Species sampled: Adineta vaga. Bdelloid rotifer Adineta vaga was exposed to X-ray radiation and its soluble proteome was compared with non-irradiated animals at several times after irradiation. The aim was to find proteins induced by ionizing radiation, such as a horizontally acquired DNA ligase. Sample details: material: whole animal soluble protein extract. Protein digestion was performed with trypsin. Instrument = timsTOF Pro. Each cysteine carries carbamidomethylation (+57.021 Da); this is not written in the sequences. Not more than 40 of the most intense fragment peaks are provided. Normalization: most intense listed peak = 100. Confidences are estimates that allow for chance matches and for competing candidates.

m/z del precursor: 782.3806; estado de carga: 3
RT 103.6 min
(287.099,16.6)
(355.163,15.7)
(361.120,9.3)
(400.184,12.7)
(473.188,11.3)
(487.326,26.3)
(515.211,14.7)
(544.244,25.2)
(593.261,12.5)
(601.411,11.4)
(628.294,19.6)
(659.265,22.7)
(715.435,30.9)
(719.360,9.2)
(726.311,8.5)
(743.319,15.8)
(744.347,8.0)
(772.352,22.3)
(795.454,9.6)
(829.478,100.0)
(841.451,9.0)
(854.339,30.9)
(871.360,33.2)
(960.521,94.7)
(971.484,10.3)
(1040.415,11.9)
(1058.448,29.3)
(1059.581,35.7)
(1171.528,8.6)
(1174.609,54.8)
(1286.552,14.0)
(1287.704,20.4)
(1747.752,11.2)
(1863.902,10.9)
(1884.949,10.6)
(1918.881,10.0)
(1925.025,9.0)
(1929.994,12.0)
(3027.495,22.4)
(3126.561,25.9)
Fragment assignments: 829.48 y8, 960.52 y9, 1174.61 y11, 1059.58 y10, 715.44 y7, 1058.45 b9, 487.33 y5, 544.24 internal-LDEW, 1287.70 y12, 628.29 b6, 287.10 b3, 743.32 b7, 515.21 b5, 1286.55 b11, 400.18 b4, 473.19 internal-DLDE, 361.12 internal-MND, 1171.53 b10
Candidate sequences:
- DGNIDLDEWLDVMNDIIGGLK (prob. 99%)
Calculated mass: 2344.1257 Da | Precursor error: -2.4 ppm | Share of listed intensity explained: 62% | Bond coverage: 12 of 20